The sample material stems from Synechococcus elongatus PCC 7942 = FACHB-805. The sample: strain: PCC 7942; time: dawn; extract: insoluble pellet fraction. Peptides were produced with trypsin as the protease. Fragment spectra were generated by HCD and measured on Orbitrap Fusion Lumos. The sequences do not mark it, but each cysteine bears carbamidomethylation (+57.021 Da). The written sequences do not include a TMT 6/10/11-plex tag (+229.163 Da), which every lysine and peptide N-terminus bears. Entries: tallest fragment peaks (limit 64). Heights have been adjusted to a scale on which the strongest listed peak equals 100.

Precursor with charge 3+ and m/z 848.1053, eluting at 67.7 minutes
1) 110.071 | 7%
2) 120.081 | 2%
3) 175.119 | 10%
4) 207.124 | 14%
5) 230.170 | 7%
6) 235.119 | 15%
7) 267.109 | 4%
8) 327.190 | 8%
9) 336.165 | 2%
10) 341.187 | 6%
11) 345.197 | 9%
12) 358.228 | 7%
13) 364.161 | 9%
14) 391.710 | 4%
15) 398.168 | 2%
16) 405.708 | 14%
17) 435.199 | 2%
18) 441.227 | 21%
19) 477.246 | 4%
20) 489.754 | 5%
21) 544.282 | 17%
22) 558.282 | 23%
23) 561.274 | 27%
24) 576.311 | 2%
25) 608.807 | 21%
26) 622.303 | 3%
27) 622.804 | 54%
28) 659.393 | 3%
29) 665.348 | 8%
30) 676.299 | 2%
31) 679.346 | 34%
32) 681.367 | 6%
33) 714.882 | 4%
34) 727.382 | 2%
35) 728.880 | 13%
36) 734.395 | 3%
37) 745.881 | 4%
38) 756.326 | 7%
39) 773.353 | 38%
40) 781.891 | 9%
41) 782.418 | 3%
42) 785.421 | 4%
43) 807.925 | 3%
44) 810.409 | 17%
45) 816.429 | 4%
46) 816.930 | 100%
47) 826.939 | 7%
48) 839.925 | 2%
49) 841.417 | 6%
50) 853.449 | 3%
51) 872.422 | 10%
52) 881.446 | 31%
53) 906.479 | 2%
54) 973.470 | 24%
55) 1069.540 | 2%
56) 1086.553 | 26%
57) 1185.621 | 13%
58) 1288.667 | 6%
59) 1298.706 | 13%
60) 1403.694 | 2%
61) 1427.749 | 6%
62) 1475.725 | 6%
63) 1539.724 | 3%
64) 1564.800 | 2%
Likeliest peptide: QWHEAPHELVLTVPDGQGGSR, probability 0.99
Precursor mass error: +0.5 ppm | Intensity explained: 68% | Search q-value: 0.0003 | Neutral mass: 2541.294 Da
Marked peaks:
ion	m/z
immonium H	110.071
y1	175.119
int PH-28	207.124
cleaved tag	230.170
int PH	235.119
int HE	267.109
b3^2	341.187
b1	358.228
int PHE	364.161
int PDGQ	398.168
b4^2	405.708
int HEAP	435.199
b5^2	441.227
int PHEL	477.246
b6^2	489.754
b7^2	558.282
y6	561.274
int PHELV	576.311
b8^2	622.804
y7	676.299
b9^2	679.346
b3	681.367
b10^2	728.880
y8-17	756.326
y8	773.353
a4	782.418
b11^2	785.421
b4	810.409
b12-18^2	826.939
a5	853.449
y9	872.422
b5	881.446
y10	973.470
y11	1086.553
y12	1185.621
y13	1298.706
y14	1427.749
y15	1564.800